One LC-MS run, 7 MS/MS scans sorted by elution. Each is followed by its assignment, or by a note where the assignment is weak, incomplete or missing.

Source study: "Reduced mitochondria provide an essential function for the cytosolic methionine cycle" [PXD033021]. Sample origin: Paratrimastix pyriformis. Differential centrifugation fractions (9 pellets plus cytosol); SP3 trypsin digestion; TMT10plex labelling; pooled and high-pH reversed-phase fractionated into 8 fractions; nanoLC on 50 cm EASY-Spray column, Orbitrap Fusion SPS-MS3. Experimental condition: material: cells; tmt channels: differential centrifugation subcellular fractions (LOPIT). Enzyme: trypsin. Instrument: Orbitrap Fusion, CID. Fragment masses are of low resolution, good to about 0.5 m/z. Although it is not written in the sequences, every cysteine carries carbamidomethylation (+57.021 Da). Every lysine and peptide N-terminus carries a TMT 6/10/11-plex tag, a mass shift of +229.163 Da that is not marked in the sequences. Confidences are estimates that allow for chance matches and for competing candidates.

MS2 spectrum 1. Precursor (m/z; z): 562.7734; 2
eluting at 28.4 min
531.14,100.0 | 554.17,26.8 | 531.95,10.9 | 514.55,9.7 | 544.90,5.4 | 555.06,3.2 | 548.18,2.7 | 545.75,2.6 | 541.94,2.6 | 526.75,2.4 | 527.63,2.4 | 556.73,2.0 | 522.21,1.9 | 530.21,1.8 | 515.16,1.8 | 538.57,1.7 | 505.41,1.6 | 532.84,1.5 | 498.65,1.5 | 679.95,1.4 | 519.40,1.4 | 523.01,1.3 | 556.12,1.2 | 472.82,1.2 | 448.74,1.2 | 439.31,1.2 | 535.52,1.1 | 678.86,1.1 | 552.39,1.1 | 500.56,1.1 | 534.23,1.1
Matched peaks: no ion series assigned
Likeliest peptide: no peptide assigned

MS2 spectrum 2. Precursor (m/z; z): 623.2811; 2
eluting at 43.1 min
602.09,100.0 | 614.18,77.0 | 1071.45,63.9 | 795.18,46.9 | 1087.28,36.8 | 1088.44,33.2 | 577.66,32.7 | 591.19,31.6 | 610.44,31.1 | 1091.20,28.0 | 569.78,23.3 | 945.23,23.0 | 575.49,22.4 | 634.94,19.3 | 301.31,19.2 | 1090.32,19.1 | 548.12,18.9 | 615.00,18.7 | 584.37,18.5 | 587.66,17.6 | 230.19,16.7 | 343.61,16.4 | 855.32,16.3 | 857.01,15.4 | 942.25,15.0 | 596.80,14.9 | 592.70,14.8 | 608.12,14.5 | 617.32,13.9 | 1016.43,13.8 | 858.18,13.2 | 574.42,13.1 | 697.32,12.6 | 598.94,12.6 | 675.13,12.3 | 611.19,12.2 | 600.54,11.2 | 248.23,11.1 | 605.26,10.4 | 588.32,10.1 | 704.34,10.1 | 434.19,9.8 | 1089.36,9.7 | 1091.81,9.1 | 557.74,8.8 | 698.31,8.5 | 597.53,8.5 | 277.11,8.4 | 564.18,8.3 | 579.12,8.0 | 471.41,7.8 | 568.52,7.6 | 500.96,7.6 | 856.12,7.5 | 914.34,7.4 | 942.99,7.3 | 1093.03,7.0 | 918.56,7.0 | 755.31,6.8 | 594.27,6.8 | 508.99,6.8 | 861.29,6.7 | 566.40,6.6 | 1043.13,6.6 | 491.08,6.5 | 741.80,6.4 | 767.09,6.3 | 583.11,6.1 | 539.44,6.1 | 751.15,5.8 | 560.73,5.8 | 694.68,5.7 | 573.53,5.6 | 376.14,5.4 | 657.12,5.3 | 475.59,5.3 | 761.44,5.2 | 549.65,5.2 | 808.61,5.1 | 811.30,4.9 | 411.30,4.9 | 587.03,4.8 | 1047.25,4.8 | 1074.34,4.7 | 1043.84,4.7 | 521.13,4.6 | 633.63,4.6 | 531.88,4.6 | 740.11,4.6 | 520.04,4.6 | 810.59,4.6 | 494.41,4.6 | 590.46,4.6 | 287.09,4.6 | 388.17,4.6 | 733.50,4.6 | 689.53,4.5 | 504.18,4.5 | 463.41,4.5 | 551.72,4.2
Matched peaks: no ion series assigned
Likeliest peptide: unknown

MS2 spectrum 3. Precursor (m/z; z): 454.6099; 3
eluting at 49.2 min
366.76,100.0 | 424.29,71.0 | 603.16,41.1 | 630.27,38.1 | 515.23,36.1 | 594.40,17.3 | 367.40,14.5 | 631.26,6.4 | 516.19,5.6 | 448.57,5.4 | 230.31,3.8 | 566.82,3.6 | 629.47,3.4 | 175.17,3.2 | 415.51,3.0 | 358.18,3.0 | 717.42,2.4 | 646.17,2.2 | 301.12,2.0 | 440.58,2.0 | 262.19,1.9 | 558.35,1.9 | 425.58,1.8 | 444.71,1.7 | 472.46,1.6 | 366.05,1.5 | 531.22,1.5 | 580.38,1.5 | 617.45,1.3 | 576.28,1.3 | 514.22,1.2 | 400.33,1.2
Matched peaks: 603.16: y3 +ARK, 366.76: y4++ +E, 424.29: y5++ +D, 515.23: b3 +TLA, 630.27: b4 +D, 448.57: p-H2O+++, 631.26: b4 isotope
Likeliest peptide: TLADEARK, probability 75%

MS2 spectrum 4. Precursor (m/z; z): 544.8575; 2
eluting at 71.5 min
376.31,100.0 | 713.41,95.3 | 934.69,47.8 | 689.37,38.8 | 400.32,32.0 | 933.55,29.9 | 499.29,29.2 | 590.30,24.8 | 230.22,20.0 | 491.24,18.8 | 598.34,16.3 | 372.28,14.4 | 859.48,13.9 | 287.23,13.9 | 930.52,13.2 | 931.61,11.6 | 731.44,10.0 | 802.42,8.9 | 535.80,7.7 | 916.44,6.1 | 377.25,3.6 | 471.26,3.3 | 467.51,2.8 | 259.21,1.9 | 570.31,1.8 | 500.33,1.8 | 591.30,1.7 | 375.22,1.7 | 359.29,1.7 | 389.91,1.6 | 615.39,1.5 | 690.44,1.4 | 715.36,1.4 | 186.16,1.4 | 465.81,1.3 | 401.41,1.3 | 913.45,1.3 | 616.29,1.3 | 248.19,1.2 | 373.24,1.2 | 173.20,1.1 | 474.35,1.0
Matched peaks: no ion series assigned
Likeliest peptide: unassigned

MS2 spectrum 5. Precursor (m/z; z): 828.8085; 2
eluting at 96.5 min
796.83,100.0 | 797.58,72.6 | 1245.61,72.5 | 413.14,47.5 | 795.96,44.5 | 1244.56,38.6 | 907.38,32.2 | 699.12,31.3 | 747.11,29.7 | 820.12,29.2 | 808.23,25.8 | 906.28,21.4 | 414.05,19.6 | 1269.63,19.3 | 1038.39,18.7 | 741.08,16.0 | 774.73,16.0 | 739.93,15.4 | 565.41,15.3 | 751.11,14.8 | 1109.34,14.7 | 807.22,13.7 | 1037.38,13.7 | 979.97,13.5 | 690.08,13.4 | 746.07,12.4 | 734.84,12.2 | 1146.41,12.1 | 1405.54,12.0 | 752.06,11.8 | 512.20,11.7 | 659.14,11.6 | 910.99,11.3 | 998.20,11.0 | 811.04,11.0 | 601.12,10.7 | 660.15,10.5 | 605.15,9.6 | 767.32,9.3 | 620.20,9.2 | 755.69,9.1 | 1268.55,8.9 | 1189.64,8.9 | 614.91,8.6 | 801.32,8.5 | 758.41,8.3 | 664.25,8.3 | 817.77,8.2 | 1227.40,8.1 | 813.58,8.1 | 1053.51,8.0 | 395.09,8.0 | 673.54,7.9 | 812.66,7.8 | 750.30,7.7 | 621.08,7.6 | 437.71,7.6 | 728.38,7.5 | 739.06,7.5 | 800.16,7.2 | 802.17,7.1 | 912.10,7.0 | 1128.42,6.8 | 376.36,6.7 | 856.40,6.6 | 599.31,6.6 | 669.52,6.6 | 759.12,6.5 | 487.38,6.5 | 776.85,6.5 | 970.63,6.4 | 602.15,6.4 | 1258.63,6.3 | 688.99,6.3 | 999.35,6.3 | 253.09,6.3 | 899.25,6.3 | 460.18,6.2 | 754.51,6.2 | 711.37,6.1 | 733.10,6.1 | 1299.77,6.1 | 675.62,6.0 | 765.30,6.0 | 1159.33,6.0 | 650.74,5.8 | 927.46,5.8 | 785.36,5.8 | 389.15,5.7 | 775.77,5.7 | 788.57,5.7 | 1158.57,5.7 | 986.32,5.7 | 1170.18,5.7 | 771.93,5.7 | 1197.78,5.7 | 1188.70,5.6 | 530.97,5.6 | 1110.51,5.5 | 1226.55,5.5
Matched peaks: no ion series assigned
Likeliest peptide: not identified

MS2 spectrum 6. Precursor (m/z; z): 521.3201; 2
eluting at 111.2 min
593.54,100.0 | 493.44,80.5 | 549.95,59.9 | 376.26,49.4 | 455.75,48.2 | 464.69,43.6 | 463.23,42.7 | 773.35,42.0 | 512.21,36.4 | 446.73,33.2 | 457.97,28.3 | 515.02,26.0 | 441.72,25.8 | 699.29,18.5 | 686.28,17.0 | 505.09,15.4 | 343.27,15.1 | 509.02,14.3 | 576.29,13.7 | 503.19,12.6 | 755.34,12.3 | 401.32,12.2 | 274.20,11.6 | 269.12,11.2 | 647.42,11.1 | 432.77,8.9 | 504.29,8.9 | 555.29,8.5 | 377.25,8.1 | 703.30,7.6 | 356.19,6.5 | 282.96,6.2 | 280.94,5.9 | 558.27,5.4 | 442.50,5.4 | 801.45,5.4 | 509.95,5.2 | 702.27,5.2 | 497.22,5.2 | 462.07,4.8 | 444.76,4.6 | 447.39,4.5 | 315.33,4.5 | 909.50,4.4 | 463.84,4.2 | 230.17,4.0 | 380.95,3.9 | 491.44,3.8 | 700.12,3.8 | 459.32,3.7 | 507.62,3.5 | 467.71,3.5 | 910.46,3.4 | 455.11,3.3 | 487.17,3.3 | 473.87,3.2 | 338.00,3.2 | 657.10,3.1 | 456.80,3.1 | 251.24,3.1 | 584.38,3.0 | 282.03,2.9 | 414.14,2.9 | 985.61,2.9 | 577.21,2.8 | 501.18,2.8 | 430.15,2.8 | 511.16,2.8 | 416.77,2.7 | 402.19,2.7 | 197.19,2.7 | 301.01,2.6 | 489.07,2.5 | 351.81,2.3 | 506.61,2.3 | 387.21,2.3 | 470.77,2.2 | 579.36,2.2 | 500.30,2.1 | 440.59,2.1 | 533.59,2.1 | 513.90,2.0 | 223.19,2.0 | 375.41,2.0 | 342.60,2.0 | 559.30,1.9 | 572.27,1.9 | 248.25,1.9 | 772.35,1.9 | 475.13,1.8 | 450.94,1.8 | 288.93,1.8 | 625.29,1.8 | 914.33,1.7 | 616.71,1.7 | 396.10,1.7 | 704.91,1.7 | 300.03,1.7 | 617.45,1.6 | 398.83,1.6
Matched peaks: no ion series assigned
Likeliest peptide: unidentified

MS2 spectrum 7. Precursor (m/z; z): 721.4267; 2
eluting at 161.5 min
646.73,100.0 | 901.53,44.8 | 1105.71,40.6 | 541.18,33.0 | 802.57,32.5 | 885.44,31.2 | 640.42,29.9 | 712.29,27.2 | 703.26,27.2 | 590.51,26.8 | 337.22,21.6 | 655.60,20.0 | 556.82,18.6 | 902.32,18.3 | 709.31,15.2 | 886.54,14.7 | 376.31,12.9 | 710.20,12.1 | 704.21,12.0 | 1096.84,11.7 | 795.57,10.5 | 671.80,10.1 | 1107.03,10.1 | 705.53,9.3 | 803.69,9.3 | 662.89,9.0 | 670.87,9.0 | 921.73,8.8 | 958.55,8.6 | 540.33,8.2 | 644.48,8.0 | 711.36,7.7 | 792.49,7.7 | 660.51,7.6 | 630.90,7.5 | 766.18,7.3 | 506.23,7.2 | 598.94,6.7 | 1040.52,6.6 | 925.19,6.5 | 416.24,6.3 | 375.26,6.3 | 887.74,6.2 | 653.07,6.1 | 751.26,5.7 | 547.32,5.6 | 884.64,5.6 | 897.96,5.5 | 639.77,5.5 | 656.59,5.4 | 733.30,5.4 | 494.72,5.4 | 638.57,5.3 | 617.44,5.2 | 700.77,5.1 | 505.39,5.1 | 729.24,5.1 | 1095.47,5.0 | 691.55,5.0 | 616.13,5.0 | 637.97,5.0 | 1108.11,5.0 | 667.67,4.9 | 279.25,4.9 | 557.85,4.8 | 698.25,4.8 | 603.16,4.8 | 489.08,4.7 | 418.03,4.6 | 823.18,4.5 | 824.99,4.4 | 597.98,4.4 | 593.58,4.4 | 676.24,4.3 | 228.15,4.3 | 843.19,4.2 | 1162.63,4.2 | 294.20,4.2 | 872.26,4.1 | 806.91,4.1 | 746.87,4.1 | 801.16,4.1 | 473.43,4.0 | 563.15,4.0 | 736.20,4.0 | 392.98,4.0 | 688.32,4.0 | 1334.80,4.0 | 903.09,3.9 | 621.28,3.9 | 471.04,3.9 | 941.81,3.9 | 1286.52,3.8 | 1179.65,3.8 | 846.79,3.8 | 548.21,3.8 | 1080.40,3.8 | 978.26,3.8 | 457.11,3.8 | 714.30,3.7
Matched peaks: no ion series assigned
Likeliest peptide: no confident match